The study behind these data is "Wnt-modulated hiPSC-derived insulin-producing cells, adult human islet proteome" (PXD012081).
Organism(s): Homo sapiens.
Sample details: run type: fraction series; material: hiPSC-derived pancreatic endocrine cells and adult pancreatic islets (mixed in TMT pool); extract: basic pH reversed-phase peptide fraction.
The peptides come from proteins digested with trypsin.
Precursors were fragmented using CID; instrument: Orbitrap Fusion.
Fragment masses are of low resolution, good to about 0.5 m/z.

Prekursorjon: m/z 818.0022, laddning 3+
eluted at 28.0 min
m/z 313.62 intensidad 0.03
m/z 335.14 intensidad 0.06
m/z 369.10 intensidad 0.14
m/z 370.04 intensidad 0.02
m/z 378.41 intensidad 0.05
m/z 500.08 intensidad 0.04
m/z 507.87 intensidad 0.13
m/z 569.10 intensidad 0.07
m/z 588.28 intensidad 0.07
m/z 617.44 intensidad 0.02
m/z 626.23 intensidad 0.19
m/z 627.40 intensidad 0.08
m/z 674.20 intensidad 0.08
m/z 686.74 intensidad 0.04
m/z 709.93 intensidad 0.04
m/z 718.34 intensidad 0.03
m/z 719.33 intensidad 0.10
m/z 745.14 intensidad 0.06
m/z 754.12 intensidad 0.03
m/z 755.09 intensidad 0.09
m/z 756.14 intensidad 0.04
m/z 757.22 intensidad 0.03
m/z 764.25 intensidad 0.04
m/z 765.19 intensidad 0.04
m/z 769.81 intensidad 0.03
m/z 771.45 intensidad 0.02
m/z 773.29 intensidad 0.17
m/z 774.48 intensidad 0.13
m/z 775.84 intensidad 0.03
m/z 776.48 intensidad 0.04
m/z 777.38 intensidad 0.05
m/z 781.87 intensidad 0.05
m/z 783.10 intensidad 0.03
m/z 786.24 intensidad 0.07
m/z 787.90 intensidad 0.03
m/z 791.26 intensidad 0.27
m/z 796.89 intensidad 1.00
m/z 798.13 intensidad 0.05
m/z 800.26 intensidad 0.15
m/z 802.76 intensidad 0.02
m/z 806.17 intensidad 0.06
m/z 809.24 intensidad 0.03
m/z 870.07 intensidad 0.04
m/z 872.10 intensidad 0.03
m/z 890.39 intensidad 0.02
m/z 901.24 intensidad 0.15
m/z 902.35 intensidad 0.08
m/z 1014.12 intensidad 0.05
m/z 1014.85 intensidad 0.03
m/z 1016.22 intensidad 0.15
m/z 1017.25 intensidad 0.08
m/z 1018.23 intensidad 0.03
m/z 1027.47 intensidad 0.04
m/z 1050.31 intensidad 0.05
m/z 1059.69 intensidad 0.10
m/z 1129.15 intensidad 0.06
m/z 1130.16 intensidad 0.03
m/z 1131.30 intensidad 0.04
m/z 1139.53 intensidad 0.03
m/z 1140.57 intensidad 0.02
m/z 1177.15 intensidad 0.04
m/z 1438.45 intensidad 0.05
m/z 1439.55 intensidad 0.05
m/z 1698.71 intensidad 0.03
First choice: [TMT6plex]-LC[Carbamidomethyl]NGVQDC[Carbamidomethyl]M[Oxidation]DGSDEGPHC[Carbamidomethyl]R
Certainty: 99%
Could also be: none found
Elemental formula: C91[13C]4H151N30[15N]O37S4
Precursor mass error: -1.1 ppm
Matched intensity: 35%
Bond coverage: 12 of 18
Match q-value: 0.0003
From protein: Prolow-density lipoprotein receptor-related protein 1 (LRP1, Q07954)
Protein's organism: Homo sapiens
Annotation: y2 at 335.14, y4 at 569.10, y5 at 626.23, y5++ at 313.62, y6 at 755.09, y7 at 870.07, y9 at 1014.12, y9++ at 507.87, y10 at 1129.15, b4 at 674.20, b5 at 773.29, b6 at 901.24, b7 at 1016.22, b10 at 1438.45, b17++ at 1059.69, b18++ at 1139.53, y5 M+1 at 627.40, y6 M+1 at 756.14, b6 M+1 at 902.35, b7 M+1 at 1017.25, y10 M+1 at 1130.16